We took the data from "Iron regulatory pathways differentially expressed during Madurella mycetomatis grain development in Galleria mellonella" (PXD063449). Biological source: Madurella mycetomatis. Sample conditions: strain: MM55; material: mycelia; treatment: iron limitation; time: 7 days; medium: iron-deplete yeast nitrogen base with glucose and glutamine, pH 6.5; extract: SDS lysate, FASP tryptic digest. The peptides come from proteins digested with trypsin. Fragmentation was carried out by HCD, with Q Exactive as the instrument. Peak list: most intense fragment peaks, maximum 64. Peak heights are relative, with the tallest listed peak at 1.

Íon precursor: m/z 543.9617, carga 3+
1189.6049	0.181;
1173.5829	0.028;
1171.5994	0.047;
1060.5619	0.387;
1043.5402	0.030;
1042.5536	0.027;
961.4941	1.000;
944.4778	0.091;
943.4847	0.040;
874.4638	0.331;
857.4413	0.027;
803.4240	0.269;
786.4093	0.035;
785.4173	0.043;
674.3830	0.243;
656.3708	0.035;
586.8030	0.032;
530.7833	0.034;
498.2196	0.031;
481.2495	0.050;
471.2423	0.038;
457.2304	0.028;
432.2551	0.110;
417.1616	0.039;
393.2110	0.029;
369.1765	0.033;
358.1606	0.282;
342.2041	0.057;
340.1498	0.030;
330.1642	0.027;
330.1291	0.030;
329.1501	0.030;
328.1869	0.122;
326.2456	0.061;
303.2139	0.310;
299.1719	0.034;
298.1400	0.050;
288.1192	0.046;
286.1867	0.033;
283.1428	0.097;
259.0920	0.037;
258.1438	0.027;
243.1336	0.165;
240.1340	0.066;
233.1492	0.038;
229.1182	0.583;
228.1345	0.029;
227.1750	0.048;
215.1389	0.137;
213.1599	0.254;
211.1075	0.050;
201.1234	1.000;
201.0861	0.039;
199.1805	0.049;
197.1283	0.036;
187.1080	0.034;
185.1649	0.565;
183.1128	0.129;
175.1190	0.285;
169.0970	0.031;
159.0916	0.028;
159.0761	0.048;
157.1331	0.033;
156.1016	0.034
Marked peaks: 175.1190 is y_1 | 303.2139 is y_2 | 432.2551 is y_3 | 674.3830 is y_5 | 803.4240 is y_6 | 874.4638 is y_7 | 961.4941 is y_8 | 481.2495 is y_8^2+ | 1060.5619 is y_9 | 530.7833 is y_9^2+ | 1189.6049 is y_10 | 213.1599 is b_2 | 328.1869 is b_3 | 286.1867 is y_2-NH3 | 656.3708 is y_5-H2O | 785.4173 is y_6-H2O | 393.2110 is y_6-H2O^2+ | 857.4413 is y_7-NH3 | 943.4847 is y_8-H2O | 1042.5536 is y_9-H2O | 1043.5402 is y_9-NH3 | 1171.5994 is y_10-H2O | 185.1649 is a_2 | 159.0761 is int. SA | 169.0970 is int. VS-H2O | 187.1080 is int. VS | 201.0861 is int. AE | 201.1234 is int. LD-CO | 215.1389 is int. LE-CO | 229.1182 is int. LD | 240.1340 is int. EK-H2O | 243.1336 is int. LE | 258.1438 is int. EK | 259.0920 is int. EE | 288.1192 is int. SAE | 330.1291 is int. AEE | 340.1498 is int. DLE-H2O | 342.2041 is int. LDL | 358.1606 is int. DLE | 417.1616 is int. SAEE | 457.2304 is int. DLEV | 471.2423 is int. LDLE
Interpretation: VLDLEVSAEELEKR
Probability correct: 99%
Mods: none | Molecular formula: C70H120N18O26 | Error: +0.7 ppm